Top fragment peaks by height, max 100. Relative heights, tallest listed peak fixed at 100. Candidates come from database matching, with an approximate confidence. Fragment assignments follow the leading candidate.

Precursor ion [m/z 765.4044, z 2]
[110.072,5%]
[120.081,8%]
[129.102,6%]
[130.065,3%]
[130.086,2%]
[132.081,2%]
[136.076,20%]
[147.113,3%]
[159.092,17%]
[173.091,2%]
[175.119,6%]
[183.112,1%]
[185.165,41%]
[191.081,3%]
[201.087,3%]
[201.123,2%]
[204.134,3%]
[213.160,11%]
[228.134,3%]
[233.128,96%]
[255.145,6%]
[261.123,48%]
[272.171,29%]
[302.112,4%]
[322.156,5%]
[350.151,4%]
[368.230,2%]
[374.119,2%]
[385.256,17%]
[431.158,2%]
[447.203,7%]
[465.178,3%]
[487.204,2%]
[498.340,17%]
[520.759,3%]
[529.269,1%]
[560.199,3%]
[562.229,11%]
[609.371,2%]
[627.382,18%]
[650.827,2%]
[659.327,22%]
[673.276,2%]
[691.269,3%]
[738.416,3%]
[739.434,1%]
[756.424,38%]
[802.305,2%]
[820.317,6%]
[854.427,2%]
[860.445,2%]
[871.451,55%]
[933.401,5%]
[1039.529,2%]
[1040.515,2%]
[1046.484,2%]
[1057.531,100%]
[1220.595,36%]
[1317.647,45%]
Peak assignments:
| m/z | ion |
|---|---|
| 1057.53 | y8 |
| 233.13 | internal-PY-CO |
| 871.45 | y7 |
| 261.12 | internal-PY |
| 1317.65 | y10 |
| 185.17 | a2 |
| 756.42 | y6 |
| 1220.60 | y9 |
| 272.17 | y2 |
| 659.33 | y10^2+ |
| 136.08 | imm(Y) |
| 627.38 | y5 |
| 159.09 | imm(W) |
| 385.26 | y3 |
| 498.34 | y4 |
| 562.23 | internal-PYWD |
| 213.16 | b2 |
| 447.20 | internal-PYW |
| 255.15 | y2-NH3 |
| 175.12 | y1 |
| 820.32 | internal-PYWDEE |
| 322.16 | internal-YW-CO |
| 302.11 | internal-WD |
| 350.15 | internal-YW |
| 738.42 | y6-H2O |
| 520.76 | y8-NH3^2+ |
| 560.20 | internal-WDEE |
| 691.27 | internal-PYWDE |
| 465.18 | internal-YWD |
| 374.12 | internal-DEE |
| 368.23 | y3-NH3 |
| 487.20 | internal-DEEI |
| 854.43 | y7-NH3 |
| 431.16 | internal-WDE |
| 609.37 | y5-H2O |
| 1039.53 | y8-H2O |
| 529.27 | y8^2+ |
Likeliest peptide: VIPYWDEEILPR 99%
PTMs: none | Mass error: +1.1 ppm | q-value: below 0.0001

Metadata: Protein cleavage by trypsin. Peptides were fragmented with HCD and the spectra were recorded on Q Exactive HF.